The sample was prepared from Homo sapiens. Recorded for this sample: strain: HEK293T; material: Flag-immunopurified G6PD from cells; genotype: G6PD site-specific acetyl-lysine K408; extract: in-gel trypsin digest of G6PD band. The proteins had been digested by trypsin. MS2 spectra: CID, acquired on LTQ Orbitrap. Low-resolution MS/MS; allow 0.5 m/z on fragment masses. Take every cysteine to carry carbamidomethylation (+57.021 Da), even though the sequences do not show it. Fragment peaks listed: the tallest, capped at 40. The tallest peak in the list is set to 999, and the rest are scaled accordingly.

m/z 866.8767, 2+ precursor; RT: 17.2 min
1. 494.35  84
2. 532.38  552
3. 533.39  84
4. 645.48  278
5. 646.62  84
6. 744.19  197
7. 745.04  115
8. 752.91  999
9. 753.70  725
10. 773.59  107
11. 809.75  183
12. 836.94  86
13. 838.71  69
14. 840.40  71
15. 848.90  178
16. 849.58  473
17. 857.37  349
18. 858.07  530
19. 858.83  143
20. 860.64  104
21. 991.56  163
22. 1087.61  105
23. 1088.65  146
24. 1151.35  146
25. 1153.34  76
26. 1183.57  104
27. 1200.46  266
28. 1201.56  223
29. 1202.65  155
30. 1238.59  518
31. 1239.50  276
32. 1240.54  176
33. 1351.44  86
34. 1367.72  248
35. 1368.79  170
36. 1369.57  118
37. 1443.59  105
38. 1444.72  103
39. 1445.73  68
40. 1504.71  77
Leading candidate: NIHESCMSQIGWNR isolated at M+1 - 45%; or N[Deamidated]IHESCMSQIGWNR - 40%
Protein: Glucose-6-phosphate 1-dehydrogenase (G6PD, P11413); Position in protein: 153-166; Precursor neutral mass: 1731.739 Da (M+1 peak)
Fragment annotation for the leading candidate: b4+ 494.35; y4+ 532.38; y4+ isotope 533.39; y5+ 645.48; y5+ isotope 646.62; y12++ 752.91; y6+ 773.59; y13++ 809.75; p-H2O++ 857.37; y7+ 860.64; y8+ 991.56; b9+ 1087.61; b10-NH3+ 1183.57; b10+ 1200.46; b10+ isotope 1201.56; y10+ 1238.59; y10+ isotope 1239.50; y11+ 1367.72; y11+ isotope 1368.79; b12+ 1443.59; b12+ isotope 1444.72; y12+ 1504.71